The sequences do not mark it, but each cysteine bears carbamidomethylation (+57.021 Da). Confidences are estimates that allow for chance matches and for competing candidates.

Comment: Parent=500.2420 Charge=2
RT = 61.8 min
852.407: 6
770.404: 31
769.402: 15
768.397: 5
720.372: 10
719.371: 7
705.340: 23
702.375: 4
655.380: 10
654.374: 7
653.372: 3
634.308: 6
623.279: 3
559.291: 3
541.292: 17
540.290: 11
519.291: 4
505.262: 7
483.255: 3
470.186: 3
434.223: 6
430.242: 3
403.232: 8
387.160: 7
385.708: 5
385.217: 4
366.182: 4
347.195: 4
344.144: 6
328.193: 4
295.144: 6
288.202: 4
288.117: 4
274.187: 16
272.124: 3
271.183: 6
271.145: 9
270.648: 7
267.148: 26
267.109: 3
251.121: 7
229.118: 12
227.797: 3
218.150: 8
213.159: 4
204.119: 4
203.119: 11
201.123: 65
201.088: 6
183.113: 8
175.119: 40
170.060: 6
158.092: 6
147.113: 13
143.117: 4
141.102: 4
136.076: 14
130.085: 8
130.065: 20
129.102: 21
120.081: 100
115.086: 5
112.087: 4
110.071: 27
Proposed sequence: FFAEASEAK (confidence 99%)
Modifications: none; Precursor error: -1.5 ppm; From protein: Cotranscriptional regulator ARB2A (Arb2a, Q3TNH5); Residues: 389-397; Species: Mus musculus; Precursor neutral mass: 998.469 Da; Order not fixed by the main ion series: none
Assignments: 147.11 (y1) | 218.15 (y2) | 347.20 (y3) | 434.22 (y4) | 505.26 (y5) | 634.31 (y6) | 705.34 (y7) | 852.41 (y8) | 295.14 (b2) | 366.18 (b3) | 129.10 (y1-H2O) | 130.09 (y1-NH3) | 201.12 (y2-NH3) | 267.15 (a2) | 272.12 (int AEA) | 288.12 (int EAS) | 120.08 (immonium F)
Likely interfering peptide: DIDIHEVR, 2+, precursor 498.76. Ions: 175.12 (y1) | 229.12 (b2) | 274.19 (y2) | 344.14 (b3) | 403.23 (y3) | 540.29 (y4) | 653.37 (y5) | 768.40 (y6)

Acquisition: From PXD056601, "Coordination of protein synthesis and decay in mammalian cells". Organism(s): Mus musculus. The proteins were cleaved with trypsin. Mass spectrometer Orbitrap Exploris 480, fragmentation HCD.